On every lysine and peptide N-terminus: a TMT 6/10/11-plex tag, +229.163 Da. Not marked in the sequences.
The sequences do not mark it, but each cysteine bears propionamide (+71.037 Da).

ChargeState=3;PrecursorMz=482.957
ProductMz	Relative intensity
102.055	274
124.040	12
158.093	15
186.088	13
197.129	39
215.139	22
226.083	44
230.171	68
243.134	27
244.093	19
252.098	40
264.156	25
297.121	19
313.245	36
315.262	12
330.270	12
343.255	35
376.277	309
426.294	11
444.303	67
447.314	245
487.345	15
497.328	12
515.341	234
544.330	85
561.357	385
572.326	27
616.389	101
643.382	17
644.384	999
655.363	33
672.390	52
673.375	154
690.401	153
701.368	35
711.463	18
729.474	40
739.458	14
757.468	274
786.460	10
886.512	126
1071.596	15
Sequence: LTAEIENAK [0.99]
Mods: only the fixed ones; Calculated monoisotopic mass: 1445.8495 Da; Explained intensity: 92%; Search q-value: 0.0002; Precursor neutral mass: 1445.849 Da
Labelled peaks: [(102.055, "imm(E)"), (158.093, "internal NA-CO"), (186.088, "internal NA"), (215.139, "internal EI-CO"), (226.083, "internal EN-H2O"), (230.171, "tag ion"), (243.134, "internal EI"), (244.093, "internal EN"), (315.262, "a1"), (343.255, "b1"), (376.277, "y1"), (426.294, "b2-H2O"), (444.303, "b2"), (447.314, "y2"), (487.345, "a3"), (497.328, "b3-H2O"), (515.341, "b3"), (544.330, "y3-NH3"), (561.357, "y3"), (616.389, "a4"), (644.384, "b4"), (672.390, "y4-H2O"), (673.375, "y4-NH3"), (690.401, "y4"), (729.474, "a5"), (739.458, "b5-H2O"), (757.468, "b5"), (786.460, "y5-NH3"), (886.512, "b6"), (1071.596, "b8")]

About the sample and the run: Species: Mus musculus. Conditions of this sample: material: brain myelin; mixed conditions: wild type and FA2H knockout at 6, 13 and 17 months. Proteins were digested with trypsin. Instrument of acquisition: LTQ Orbitrap Velos. The peak lists were processed by MaxQuant, which moves fragments of known charge to their 1+ m/z.